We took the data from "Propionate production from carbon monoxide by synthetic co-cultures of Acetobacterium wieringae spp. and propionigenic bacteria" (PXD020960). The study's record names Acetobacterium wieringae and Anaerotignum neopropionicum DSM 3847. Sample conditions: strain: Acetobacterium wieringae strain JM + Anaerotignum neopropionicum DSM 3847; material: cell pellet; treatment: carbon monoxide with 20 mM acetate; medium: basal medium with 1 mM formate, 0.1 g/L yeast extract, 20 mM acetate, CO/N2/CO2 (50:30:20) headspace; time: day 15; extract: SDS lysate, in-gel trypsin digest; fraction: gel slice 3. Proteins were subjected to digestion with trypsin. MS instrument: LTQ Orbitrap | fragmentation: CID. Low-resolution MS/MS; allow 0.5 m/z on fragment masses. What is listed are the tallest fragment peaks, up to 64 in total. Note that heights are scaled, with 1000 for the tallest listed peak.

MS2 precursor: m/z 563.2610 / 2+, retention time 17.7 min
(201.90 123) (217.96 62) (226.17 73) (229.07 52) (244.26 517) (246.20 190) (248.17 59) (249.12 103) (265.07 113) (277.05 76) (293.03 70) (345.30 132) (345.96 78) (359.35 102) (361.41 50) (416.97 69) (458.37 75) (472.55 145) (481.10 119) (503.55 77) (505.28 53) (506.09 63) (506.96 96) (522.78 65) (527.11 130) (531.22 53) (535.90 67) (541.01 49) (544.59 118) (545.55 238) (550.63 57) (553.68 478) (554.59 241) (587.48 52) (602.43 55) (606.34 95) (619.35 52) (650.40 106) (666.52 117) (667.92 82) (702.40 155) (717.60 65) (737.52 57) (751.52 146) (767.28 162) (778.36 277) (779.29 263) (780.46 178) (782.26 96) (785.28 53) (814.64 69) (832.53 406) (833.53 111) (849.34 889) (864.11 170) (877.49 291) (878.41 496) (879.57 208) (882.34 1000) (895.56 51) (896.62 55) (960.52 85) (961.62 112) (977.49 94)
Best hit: LYM[Oxidation]DEVDPK (almost certain)
Modifications: oxidation on M3 | Theoretical neutral mass: 1124.5060 Da | Share of listed intensity explained: 31% | Organism: Acetobacterium wieringae | Measured neutral mass: 1124.507 Da | Residues the ladder does not order: D4-E5, P8-K9
Annotated peaks: 244.26 -> y2, 458.37 -> y4, 702.40 -> y6, 849.34 -> y7, 506.96 -> y8 2+, 277.05 -> b2, 767.28 -> b6, 882.34 -> b7, 226.17 -> y2-H2O, 249.12 -> a2